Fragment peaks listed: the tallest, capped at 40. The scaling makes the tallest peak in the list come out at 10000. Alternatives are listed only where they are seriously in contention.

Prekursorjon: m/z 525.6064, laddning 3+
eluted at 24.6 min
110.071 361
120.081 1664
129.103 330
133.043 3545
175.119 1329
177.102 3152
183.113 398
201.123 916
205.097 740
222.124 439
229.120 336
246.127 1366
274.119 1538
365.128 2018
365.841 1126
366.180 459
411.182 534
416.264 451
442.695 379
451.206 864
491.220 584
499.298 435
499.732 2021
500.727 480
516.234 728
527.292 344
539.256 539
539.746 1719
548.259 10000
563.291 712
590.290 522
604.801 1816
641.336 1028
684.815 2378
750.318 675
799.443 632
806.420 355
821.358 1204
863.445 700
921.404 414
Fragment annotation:
y1+: 175.12
y3+: 416.26
a4+: 499.30
b4+: 527.29
y4+: 563.29
b5+: 641.34
y8-CH4SO+: 799.44
y7+: 806.42
y8+: 863.45
Proposed sequence: ERIQNAGGSVM(ox)IQR (prob. 0.90)
Modified residues: oxidation on M11
Calculated mass: 1573.7995 Da
Intensity explained: 12%
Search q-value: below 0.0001
Neutral mass: 1573.797 Da
Order not fixed by the main ion series: E1-Q4, G8-V10, I12-Q13

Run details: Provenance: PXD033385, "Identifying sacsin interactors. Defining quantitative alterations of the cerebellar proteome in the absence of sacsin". The study covers Homo sapiens and Mus musculus. Mouse cerebellum lysed in 8 M urea, in-solution trypsin digestion, label-free nLC-ESI-MS/MS on Orbitrap Exploris 480; sacsin immunoprecipitation eluates from differentiated SH-SY5Y cells analysed on Q Exactive HF. Recorded for this sample: strain: C57BL/6; material: cerebellum; genotype: Sacs knockout; extract: whole tissue lysate (8 M urea); method: Orbitrap Exploris 480. Cleavage enzyme: trypsin. Fragmentation was carried out by HCD.